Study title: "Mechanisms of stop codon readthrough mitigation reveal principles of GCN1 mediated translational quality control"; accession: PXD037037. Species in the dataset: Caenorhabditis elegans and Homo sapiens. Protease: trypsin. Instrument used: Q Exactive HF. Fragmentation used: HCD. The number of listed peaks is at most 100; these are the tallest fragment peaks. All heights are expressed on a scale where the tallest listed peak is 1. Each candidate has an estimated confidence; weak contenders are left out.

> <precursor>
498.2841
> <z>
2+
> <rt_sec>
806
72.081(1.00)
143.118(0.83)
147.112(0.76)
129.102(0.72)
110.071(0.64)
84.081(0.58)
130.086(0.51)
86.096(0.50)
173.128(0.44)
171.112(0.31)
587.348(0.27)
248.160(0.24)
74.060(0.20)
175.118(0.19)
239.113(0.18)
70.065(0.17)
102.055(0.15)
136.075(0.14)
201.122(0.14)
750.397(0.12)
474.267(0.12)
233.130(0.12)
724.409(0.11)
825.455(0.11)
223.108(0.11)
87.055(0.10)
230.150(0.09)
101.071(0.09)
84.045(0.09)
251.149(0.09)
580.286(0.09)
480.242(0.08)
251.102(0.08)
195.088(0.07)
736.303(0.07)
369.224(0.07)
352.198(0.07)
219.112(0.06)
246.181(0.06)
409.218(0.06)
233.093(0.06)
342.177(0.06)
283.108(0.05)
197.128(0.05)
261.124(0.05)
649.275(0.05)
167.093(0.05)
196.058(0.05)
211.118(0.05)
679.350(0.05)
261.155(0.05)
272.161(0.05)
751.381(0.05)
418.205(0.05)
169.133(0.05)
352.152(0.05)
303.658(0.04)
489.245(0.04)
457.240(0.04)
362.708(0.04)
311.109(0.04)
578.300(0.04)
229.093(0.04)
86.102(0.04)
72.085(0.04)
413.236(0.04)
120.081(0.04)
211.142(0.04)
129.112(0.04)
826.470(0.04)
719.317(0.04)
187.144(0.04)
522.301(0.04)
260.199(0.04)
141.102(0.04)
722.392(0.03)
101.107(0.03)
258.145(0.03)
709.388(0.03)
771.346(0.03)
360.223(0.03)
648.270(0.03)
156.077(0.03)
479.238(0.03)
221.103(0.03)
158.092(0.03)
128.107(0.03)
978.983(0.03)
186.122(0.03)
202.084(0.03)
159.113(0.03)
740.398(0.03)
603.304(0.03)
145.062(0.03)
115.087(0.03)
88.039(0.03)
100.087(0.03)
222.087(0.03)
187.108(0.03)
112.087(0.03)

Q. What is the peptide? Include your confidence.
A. AVTHLNNVK
How sure: 0.99
Other contenders: nothing close

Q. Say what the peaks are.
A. y1 = 147.112, y2 = 246.181, y3 = 360.223, y4 = 474.267, y5 = 587.348, y6 = 724.409, y6^2+ = 362.708, y7 = 825.455, y7^2+ = 413.236, b2 = 171.112, b3 = 272.161, b4 = 409.218, b5 = 522.301, b7 = 750.397, y1-H2O = 129.102, y1-NH3 = 130.086, y4-NH3 = 457.240, a2 = 143.118, a7 = 722.392, int. VT-CO = 173.128, int. VT = 201.122, int. TH-CO = 211.118, int. TH-H2O = 221.103, int. NN = 229.093, int. TH = 239.113, int. HL = 251.149, int. LNN = 342.177, int. THL = 352.198, int. HLNN = 479.238, immonium V = 72.081, immonium T = 74.060, immonium K-NH3 = 84.081, immonium L/I = 86.096, immonium N = 87.055, immonium K = 101.107, immonium H = 110.071